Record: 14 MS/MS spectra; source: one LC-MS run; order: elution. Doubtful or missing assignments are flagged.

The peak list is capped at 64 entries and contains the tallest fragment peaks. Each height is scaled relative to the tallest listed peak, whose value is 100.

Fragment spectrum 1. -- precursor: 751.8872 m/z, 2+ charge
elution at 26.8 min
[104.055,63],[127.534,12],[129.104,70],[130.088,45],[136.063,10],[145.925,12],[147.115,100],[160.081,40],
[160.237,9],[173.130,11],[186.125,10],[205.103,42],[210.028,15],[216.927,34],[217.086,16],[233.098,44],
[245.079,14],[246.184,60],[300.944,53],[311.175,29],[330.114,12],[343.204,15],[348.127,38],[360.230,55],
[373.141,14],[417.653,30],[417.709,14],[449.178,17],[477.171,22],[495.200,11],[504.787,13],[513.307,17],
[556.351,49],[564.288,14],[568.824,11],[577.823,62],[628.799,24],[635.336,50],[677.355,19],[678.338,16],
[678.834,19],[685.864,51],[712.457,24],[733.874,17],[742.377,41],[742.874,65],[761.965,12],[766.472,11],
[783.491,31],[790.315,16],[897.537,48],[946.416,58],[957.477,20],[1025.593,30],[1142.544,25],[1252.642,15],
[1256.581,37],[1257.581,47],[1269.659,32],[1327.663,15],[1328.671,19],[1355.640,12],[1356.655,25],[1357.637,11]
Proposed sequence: MTDEQNARPVNVK with an M+1 precursor [very strong, 99%]
Monoisotopic mass: 1500.7355 Da
Protein match: DUF4044 domain-containing protein (KII88_03825, A0AB35FYA8)
Annotation:
  104.055 immonium M
  129.104 y(1)-H2O
  130.088 y(1)-NH3
  147.115 y(1)
  205.103 a(2)
  217.086 int TD
  233.098 b(2)
  245.079 int DE
  246.184 y(2)
  311.175 int PVN
  330.114 b(3)-H2O
  343.204 y(3)-NH3
  348.127 b(3)
  360.230 y(3)
  373.141 int DEQ
  449.178 a(4)
  477.171 b(4)
  504.787 y(9)-NH3++
  513.307 y(9)++
  556.351 y(5)
  568.824 y(10)-H2O++
  577.823 y(10)++
  628.799 b(11)++
  635.336 y(11)++
  677.355 y(12)-NH3++
  678.338 b(12)++
  678.834 b(12)++ isotope
  685.864 y(12)++
  712.457 y(6)
  742.377 parent-H2O++
  742.874 parent-NH3++
  766.472 y(7)-NH3
  783.491 y(7)
  790.315 b(7)
  897.537 y(8)
  946.416 b(8)
  1025.593 y(9)
  1142.544 b(10)
  1252.642 y(11)-NH3
  1256.581 b(11)
  1257.581 b(11) isotope
  1269.659 y(11)
  1327.663 a(12)
  1328.671 a(12) isotope
  1355.640 b(12)
  1356.655 b(12) isotope

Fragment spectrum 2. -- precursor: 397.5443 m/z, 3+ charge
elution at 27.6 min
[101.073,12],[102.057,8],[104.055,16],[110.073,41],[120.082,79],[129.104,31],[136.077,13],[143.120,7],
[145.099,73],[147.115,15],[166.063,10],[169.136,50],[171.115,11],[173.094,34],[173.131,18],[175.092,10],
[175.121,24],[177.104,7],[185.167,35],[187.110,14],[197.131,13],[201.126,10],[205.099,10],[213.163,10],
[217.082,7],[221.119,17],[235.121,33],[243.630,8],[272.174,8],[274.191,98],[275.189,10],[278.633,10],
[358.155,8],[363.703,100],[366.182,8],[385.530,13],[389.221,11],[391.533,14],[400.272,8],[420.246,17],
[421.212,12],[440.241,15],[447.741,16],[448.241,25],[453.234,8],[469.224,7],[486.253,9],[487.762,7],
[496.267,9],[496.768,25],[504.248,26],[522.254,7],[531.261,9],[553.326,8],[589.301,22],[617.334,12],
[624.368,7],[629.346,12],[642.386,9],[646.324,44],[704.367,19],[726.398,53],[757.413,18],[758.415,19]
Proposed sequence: KGYHSLDDVR with an M+1 precursor [very strong, 99%]
Monoisotopic mass: 1188.5887 Da
Protein match: dihydroorotate oxidase (fumarate) (KII88_07905, A0AB35G0Y2)
Annotation:
  110.073 immonium H
  136.077 immonium Y
  175.121 y(1)
  243.630 b(4)++
  274.191 y(2)
  278.633 b(5)-NH3++
  358.155 int GYH
  389.221 y(3)
  391.533 parent-NH3+++
  469.224 b(4)-NH3
  486.253 b(4)
  504.248 y(4)
  522.254 y(9)-H2O++
  531.261 y(9)++
  617.334 y(5)
  704.367 y(6)

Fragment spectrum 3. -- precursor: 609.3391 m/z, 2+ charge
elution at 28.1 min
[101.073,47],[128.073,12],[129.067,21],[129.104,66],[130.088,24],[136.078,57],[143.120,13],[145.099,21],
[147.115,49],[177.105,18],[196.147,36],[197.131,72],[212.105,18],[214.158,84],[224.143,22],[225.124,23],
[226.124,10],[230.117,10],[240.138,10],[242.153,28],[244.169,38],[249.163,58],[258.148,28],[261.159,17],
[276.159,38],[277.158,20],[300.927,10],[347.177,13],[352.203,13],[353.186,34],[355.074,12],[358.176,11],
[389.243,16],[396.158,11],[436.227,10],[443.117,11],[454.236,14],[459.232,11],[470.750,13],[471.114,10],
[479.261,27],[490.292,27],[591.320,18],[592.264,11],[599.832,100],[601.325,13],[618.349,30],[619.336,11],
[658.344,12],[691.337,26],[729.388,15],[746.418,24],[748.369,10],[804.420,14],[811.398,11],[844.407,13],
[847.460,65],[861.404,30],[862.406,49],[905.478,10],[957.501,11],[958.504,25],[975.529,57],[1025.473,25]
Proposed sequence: QIQTQQTIEK with an M+1 precursor [very strong, 99%]
Monoisotopic mass: 1215.6459 Da
Protein match: ATP-dependent helicase/nuclease subunit A (addA, A0ABS7V3R5)
Annotation:
  101.073 a(1)
  129.104 y(1)-H2O
  130.088 y(1)-NH3
  147.115 y(1)
  212.105 int QT-H2O
  214.158 a(2)
  224.143 b(2)-H2O
  225.124 b(2)-NH3
  230.117 int QT
  242.153 b(2)
  258.148 y(2)-H2O
  276.159 y(2)
  352.203 b(3)-H2O
  353.186 b(3)-NH3
  358.176 int QTQ
  389.243 y(3)
  454.236 b(4)-NH3
  479.261 y(8)-H2O++
  490.292 y(4)
  599.832 parent-H2O++
  601.325 y(5)-NH3
  618.349 y(5)
  729.388 y(6)-NH3
  746.418 y(6)
  811.398 b(7)-NH3
  847.460 y(7)
  957.501 y(8)-H2O
  958.504 y(8)-NH3
  975.529 y(8)

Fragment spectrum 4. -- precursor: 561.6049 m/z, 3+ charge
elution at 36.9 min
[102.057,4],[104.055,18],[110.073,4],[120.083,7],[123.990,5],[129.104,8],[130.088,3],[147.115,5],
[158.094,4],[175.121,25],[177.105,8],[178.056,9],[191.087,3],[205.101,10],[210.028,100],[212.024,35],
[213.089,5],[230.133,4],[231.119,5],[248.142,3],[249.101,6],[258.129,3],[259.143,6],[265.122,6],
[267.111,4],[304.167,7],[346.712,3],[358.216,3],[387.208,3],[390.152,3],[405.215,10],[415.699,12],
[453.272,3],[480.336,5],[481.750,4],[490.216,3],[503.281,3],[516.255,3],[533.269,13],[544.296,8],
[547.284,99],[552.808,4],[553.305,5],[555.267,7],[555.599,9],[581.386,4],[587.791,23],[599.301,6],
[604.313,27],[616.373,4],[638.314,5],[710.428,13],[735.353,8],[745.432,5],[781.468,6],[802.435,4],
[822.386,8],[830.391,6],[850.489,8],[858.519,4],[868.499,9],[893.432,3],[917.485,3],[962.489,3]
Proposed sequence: QFMTPDSDEEKNLK with an M+1 precursor [moderate, 80%]; else none of these [very weak, 20%]
Annotation:
  102.057 immonium E
  104.055 immonium M
  120.083 immonium F
  129.104 y(1)-H2O
  130.088 y(1)-NH3
  147.115 y(1)
  248.142 a(2)
  258.129 b(2)-H2O
  390.152 b(3)-NH3
  481.750 y(8)++
  490.216 b(4)-H2O
  555.267 parent-H2O+++
  555.599 parent-NH3+++
  587.791 y(10)++
  638.314 y(11)++
  962.489 y(8)

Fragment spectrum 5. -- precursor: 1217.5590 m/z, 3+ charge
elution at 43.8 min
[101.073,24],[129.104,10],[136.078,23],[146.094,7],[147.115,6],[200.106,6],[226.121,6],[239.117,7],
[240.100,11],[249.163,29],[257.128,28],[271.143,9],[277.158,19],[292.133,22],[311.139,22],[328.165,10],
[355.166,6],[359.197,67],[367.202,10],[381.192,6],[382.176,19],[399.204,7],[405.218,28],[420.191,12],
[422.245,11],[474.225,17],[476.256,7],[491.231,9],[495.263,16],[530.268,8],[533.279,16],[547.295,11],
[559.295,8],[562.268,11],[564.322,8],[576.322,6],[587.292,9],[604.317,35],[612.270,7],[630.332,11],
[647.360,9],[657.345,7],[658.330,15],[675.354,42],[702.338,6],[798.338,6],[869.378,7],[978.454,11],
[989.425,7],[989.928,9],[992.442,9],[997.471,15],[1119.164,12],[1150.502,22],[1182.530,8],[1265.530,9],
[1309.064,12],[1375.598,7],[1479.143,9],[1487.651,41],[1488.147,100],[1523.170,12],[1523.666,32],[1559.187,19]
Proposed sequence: LYQQAAPQEGAEGEAKPADDN[+0.9840]TVDGDFEEVDPDK with an M+1 precursor [moderate, 80%]; else LYQQAAPQEGAEGEAKPADDNTVDGDFEEVDPDK with an M+2 precursor [very weak, 5%]; else none of these [very weak, 15%]
Annotation, taking the likeliest candidate:
  101.073 immonium Q
  129.104 y(1)-H2O
  136.078 immonium Y
  147.115 y(1)
  200.106 int QA
  226.121 int PQ
  249.163 a(2)
  257.128 int QQ
  271.143 int QAA
  277.158 b(2)
  292.133 int YQ
  328.165 int QQA
  355.166 int PQE
  359.197 y(3)
  399.204 int QQAA
  405.218 b(3)
  420.191 int YQQ
  474.225 y(4)
  491.231 int YQQA
  533.279 b(4)
  576.322 a(5)
  587.292 b(5)-NH3
  604.317 b(5)
  612.270 int PQEGAE
  647.360 a(6)
  657.345 b(6)-H2O
  658.330 b(6)-NH3
  675.354 b(6)
  702.338 y(6)
  978.454 y(8)
  1150.502 y(10)
  1265.530 y(11)
  1375.598 y(26)++
  1479.143 y(28)-H2O++
  1488.147 y(28)++
  1523.666 y(29)++
  1559.187 y(30)++

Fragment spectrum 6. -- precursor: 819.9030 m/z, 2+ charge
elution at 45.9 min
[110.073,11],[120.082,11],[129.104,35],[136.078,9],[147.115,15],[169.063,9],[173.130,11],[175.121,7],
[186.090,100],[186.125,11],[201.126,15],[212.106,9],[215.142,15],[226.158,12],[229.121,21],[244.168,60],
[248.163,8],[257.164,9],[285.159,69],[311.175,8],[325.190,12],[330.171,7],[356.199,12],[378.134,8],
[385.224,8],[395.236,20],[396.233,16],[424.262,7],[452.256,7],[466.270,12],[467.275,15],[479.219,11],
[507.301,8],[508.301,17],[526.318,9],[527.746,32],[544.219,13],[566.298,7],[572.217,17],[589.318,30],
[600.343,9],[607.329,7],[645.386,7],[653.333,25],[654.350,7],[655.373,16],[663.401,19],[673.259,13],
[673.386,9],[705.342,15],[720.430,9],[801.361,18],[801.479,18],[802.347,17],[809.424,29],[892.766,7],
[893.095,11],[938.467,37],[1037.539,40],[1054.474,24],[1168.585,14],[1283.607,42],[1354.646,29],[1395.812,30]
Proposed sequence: ANVAN[+0.9840]MVEGVSNGFTK [very strong, 99%]
Monoisotopic mass: 1637.7719 Da
Precursor mass error: +11.9 ppm
Annotation:
  120.082 immonium F
  129.104 y(1)-H2O
  147.115 y(1)
  169.063 b(2)-NH3
  186.090 b(2)
  201.126 int VE-CO
  229.121 int VE
  248.163 y(2)
  257.164 a(3)
  285.159 b(3)
  356.199 b(4)
  395.236 y(3)
  452.256 y(4)
  566.298 y(5)
  653.333 y(6)
  809.424 y(8)
  938.467 y(9)
  1037.539 y(10)
  1168.585 y(11)
  1283.607 y(12)
  1354.646 y(13)

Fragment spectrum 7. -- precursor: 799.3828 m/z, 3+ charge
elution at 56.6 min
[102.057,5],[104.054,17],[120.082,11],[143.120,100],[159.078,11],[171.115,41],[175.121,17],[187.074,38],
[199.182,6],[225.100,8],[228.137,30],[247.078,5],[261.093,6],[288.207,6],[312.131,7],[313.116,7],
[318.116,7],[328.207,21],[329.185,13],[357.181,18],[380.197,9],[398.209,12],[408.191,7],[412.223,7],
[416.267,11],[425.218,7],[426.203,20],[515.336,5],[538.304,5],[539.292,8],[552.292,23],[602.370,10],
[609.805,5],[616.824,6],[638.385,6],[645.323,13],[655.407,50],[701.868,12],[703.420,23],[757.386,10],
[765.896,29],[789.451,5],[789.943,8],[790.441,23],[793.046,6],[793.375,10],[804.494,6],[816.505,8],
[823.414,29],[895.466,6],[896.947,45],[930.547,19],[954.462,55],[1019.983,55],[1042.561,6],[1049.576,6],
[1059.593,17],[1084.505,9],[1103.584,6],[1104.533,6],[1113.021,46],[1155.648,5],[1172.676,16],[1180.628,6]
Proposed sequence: GLGEMDFDQLADTTMDPINRR with an M+1 precursor [very strong, 99%]
Monoisotopic mass: 2394.0944 Da
Annotation:
  102.057 immonium E
  104.054 immonium M
  120.082 immonium F
  143.120 a(2)
  159.078 int GE-CO
  171.115 b(2)
  175.121 y(1)
  187.074 int GE
  228.137 b(3)
  247.078 int MD
  261.093 int EM
  318.116 int GEM
  328.207 y(5)++
  329.185 a(4)
  357.181 b(4)
  552.292 y(9)++
  609.805 y(10)++
  638.385 y(5)-NH3
  645.323 y(11)++
  655.407 y(5)
  701.868 y(12)++
  757.386 y(13)-NH3++
  765.896 y(13)++
  793.046 parent-H2O+++
  793.375 parent-NH3+++
  823.414 y(14)++
  896.947 y(15)++
  954.462 y(16)++
  1019.983 y(17)++
  1084.505 y(18)++
  1103.584 y(9)
  1113.021 y(19)++

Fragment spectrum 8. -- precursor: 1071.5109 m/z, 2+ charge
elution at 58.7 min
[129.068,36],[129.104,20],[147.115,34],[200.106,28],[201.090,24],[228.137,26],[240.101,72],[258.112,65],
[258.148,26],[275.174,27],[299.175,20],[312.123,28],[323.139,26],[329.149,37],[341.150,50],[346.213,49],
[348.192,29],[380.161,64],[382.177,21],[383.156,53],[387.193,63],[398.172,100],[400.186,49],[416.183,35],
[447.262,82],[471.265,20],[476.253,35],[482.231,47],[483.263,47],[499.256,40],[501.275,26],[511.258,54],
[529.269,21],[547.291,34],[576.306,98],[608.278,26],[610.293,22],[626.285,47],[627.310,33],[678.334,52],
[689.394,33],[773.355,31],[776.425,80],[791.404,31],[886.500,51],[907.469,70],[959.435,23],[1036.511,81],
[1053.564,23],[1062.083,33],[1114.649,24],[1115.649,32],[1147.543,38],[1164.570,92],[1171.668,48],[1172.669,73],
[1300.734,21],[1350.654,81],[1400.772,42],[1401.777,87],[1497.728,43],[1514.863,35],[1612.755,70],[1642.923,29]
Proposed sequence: EQTGIDFWQEMSIETAQK with an M+1 precursor [very strong, 99%]
Monoisotopic mass: 2139.9783 Da
Protein match: Lysine--tRNA ligase (lysS, A0AB35G1K0)
Annotation:
  129.104 y(1)-H2O
  147.115 y(1)
  200.106 int AQ
  240.101 b(2)-H2O
  258.112 b(2)
  258.148 y(2)-NH3
  275.174 y(2)
  341.150 b(3)-H2O
  346.213 y(3)
  387.193 int TGID
  398.172 b(4)-H2O
  416.183 b(4)
  447.262 y(4)
  501.275 a(5)
  511.258 b(5)-H2O
  529.269 b(5)
  576.306 y(5)
  626.285 b(6)-H2O
  689.394 y(6)
  773.355 b(7)-H2O
  776.425 y(7)
  907.469 y(8)
  959.435 b(8)-H2O
  1036.511 y(9)
  1147.543 y(10)-NH3
  1164.570 y(10)
  1350.654 y(11)
  1497.728 y(12)
  1612.755 y(13)

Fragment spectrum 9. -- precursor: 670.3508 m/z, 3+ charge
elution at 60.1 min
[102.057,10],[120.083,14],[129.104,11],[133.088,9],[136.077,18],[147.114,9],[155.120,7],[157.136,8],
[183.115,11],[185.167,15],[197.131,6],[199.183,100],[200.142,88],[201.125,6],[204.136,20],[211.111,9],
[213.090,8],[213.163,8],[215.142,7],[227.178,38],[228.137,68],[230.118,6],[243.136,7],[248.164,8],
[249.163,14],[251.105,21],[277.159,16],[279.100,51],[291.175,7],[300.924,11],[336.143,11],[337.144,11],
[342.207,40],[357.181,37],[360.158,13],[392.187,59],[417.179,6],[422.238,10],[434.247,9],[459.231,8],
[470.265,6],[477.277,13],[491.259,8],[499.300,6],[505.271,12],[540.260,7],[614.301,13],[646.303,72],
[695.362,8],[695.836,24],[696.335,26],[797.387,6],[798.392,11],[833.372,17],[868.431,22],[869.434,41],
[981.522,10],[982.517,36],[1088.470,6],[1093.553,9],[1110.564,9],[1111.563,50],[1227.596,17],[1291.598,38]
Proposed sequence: LLDYIVPDFVHVM[+15.9949]MDGK with an M+1 precursor [weak, 45%]; else LLDYIVPDFVHVMM[+15.9949]DGK with an M+1 precursor [weak, 40%]
Annotation, taking the likeliest candidate:
  120.083 immonium F
  129.104 y(1)-H2O
  136.077 immonium Y
  147.114 y(1)
  199.183 a(2)
  204.136 y(2)
  227.178 b(2)
  342.207 b(3)
  360.158 int PDF
  392.187 int LDY
  459.231 int VPDF
  477.277 a(4)
  491.259 int DYIV
  505.271 b(4)
  540.260 y(9)++
  614.301 y(11)-CH4SO++
  646.303 y(11)++
  695.362 int PDFVHV
  695.836 y(12)++
  696.335 y(12)++ isotope
  833.372 y(7)
  1227.596 y(11)-CH4SO
  1291.598 y(11)

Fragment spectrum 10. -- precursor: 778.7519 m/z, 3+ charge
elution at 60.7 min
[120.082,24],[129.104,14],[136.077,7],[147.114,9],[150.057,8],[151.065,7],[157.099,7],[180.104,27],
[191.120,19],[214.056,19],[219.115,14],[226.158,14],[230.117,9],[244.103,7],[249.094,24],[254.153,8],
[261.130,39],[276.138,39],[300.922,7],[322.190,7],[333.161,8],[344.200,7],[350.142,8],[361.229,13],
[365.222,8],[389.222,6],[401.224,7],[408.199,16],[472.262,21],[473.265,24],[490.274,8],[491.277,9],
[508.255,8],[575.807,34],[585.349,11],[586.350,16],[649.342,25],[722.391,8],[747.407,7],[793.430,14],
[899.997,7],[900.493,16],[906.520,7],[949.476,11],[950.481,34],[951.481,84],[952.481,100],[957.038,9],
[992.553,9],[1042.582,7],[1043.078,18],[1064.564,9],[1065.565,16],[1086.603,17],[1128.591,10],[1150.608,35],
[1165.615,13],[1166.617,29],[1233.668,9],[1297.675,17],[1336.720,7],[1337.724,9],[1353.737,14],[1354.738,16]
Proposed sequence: TM[+15.9949]TALGFQIPKPDGAFYIFAK with an M+2 precursor [moderate, 75%]; else none of these [very weak, 25%]
Annotation:
  120.082 immonium F
  129.104 y(1)-H2O
  136.077 immonium Y
  147.114 y(1)
  249.094 b(2)
  350.142 b(3)
  365.222 y(3)
  899.997 y(16)++
  900.493 y(16)++ isotope
  1042.582 y(19)++
  1043.078 y(19)++ isotope
  1128.591 y(10)
  1166.617 parent++
  1336.720 y(12)-NH3
  1337.724 y(12)-NH3 isotope
  1353.737 y(12)
  1354.738 y(12) isotope

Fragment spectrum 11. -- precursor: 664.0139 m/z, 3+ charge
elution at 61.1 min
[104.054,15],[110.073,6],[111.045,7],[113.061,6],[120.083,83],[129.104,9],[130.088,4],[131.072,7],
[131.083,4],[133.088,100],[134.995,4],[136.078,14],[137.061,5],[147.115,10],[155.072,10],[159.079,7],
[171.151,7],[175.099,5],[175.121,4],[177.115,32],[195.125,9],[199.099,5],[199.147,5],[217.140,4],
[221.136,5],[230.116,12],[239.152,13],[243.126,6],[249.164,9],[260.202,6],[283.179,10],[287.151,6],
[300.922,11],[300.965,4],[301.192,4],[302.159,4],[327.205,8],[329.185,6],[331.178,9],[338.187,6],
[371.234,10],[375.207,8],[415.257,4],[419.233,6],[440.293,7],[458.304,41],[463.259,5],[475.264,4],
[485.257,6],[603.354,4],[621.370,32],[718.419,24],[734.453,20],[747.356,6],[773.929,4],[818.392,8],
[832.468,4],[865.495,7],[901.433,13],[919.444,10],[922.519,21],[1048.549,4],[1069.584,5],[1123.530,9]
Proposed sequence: LSHFFDATFGMIYPTLK with an M+2 precursor [very strong, 99%]
Monoisotopic mass: 1986.9914 Da
Annotation:
  104.054 immonium M
  110.073 immonium H
  120.083 immonium F
  129.104 y(1)-H2O
  130.088 y(1)-NH3
  136.078 immonium Y
  147.115 y(1)
  260.202 y(2)
  302.159 int GMI
  338.187 b(3)
  440.293 y(4)-H2O
  458.304 y(4)
  475.264 int IYPT
  485.257 b(4)
  603.354 y(5)-H2O
  621.370 y(5)
  734.453 y(6)
  747.356 b(6)
  818.392 b(7)
  865.495 y(7)
  901.433 b(8)-H2O
  919.444 b(8)
  922.519 y(8)
  1069.584 y(9)
  1123.530 b(10)

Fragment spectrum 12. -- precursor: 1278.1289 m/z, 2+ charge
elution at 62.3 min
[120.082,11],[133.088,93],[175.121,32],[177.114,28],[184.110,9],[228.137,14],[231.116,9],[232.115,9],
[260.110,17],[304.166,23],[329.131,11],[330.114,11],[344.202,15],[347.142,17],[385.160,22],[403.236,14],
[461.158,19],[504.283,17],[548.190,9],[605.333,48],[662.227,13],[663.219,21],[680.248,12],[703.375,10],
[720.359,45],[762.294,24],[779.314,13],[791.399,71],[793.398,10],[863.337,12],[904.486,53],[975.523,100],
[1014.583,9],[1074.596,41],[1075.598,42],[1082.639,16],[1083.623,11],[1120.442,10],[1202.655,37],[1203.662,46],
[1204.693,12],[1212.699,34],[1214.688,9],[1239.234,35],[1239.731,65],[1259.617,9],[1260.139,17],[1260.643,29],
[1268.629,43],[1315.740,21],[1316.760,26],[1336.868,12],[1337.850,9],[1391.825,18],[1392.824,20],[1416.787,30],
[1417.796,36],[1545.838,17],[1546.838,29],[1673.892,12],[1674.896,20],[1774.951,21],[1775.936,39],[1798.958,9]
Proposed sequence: QMSMSDVTQETLQVALADTTVER with an M+2 precursor [strong, 95%]
Monoisotopic mass: 2552.2098 Da
Annotation:
  175.121 y(1)
  228.137 int QV
  232.115 a(2)
  260.110 b(2)
  304.166 y(2)
  329.131 b(3)-H2O
  330.114 b(3)-NH3
  347.142 b(3)
  403.236 y(3)
  461.158 b(4)-NH3
  504.283 y(4)
  548.190 b(5)-NH3
  605.333 y(5)
  663.219 b(6)-NH3
  680.248 b(6)
  720.359 y(6)
  762.294 b(7)-NH3
  779.314 b(7)
  791.399 y(7)
  863.337 b(8)-NH3
  904.486 y(8)
  975.523 y(9)
  1074.596 y(10)
  1075.598 y(10) isotope
  1120.442 b(10)-NH3
  1202.655 y(11)
  1203.662 y(11) isotope
  1315.740 y(12)
  1416.787 y(13)
  1417.796 y(13) isotope
  1545.838 y(14)
  1546.838 y(14) isotope
  1673.892 y(15)
  1674.896 y(15) isotope
  1774.951 y(16)

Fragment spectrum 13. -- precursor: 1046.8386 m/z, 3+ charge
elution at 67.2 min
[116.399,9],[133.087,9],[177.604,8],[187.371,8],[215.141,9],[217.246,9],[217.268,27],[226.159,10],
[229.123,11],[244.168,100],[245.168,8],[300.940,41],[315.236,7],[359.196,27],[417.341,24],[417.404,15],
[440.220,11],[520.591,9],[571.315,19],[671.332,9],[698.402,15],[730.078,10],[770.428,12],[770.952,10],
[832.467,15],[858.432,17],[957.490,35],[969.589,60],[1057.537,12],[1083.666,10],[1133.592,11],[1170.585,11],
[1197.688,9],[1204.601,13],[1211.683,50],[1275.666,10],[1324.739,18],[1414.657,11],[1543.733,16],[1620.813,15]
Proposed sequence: ITEDSDTTLVEEM[+15.9949]IEDENVVQEEIDPK with an M+2 precursor [strong, 90%]
Monoisotopic mass: 3135.4177 Da
Protein match: Protein GrpE (grpE, A0AB35FX29)
Annotation:
  215.141 b(2)
  226.159 y(2)-H2O
  244.168 y(2)
  359.196 y(3)
  858.432 y(7)
  957.490 y(8)
  1543.733 y(13)

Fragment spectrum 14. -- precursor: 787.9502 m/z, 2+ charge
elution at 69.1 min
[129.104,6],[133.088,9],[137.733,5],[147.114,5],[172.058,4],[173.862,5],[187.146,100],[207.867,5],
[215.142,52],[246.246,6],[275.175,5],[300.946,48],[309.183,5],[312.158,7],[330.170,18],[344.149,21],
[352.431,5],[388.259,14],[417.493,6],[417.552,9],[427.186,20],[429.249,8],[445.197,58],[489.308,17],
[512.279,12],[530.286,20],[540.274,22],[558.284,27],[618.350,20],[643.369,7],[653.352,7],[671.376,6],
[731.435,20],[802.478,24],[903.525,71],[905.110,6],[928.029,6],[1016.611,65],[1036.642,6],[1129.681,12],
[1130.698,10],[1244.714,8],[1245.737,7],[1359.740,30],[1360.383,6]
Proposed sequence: TLDDIITALETLQK with an M+1 precursor [very strong, 99%]
Monoisotopic mass: 1572.8611 Da
Protein match: DegV family protein (KII88_00495, A0AB35FX87)
Annotation:
  129.104 y(1)-H2O
  147.114 y(1)
  187.146 a(2)
  215.142 b(2)
  275.175 y(2)
  312.158 b(3)-H2O
  330.170 b(3)
  344.149 int LDD
  388.259 y(3)
  427.186 b(4)-H2O
  445.197 b(4)
  489.308 y(4)
  530.286 a(5)
  540.274 b(5)-H2O
  558.284 b(5)
  618.350 y(5)
  653.352 b(6)-H2O
  671.376 y(12)-H2O++
  731.435 y(6)
  802.478 y(7)
  903.525 y(8)
  1016.611 y(9)
  1129.681 y(10)
  1244.714 y(11)
  1359.740 y(12)

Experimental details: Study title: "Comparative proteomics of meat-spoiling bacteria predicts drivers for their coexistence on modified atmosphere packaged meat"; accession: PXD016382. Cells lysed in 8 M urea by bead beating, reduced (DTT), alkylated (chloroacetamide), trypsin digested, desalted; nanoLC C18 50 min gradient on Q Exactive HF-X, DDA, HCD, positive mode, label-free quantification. Recorded for this sample: material: bacterial cells; medium: meat simulation medium; time: exponential growth phase. Digestion: trypsin. The fragmentation method was HCD, and the measurements were made on Q Exactive HF-X.